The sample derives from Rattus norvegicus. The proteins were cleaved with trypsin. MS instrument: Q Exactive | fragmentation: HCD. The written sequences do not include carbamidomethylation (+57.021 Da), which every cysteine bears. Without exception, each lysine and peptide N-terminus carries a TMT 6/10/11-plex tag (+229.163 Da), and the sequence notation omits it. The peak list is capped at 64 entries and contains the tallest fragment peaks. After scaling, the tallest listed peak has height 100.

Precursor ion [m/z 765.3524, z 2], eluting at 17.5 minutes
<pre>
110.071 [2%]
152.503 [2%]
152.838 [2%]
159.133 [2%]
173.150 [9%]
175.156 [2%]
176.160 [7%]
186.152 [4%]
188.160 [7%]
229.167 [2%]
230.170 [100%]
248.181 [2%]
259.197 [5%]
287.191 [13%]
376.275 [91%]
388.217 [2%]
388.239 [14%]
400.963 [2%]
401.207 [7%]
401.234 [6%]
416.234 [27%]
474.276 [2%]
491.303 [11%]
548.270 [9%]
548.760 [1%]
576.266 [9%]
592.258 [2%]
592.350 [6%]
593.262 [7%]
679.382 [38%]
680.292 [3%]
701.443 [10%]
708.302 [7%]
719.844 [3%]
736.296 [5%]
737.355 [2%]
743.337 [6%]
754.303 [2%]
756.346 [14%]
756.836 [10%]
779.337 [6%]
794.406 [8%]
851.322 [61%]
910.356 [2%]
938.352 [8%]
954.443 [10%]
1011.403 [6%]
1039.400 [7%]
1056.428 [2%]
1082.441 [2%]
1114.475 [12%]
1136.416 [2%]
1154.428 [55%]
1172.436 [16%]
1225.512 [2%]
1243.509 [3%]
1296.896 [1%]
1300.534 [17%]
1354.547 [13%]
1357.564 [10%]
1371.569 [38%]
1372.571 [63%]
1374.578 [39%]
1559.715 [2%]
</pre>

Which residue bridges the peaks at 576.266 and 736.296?
The gap equals 160.030 and corresponds to cysteine (C) with carbamidomethylation, which has a residue mass of 160.031.

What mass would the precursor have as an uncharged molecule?
1528.690 Da. Working: subtract the proton mass 1.00728 from the m/z, then multiply by 2.

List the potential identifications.
GECCDSTDK
Confidence in the match: very strong

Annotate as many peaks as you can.
ion	m/z
whole tag	230.170
a(1)	259.197
b(1)	287.191
y(1)	376.275
a(2)	388.239
b(2)	416.234
y(2)-NH3	474.276
y(2)	491.303
a(3)	548.270
b(3)	576.266
y(3)	592.350
y(4)	679.382
a(4)	708.302
b(4)	736.296
precursor-H2O^2+	756.346
precursor-NH3^2+	756.836
y(5)	794.406
b(5)	851.322
a(6)	910.356
b(6)	938.352
y(6)	954.443
a(7)	1011.403
b(7)	1039.400
y(7)	1114.475
b(8)-H2O	1136.416
b(8)	1154.428
y(8)-H2O	1225.512
y(8)	1243.509

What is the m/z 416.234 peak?
That peak, m/z 416.234, is b(2): the first 2 residues (GE), charge 1+.

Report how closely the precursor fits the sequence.
Using the theoretical m/z of 765.3524, one obtains an error of -0.1 ppm.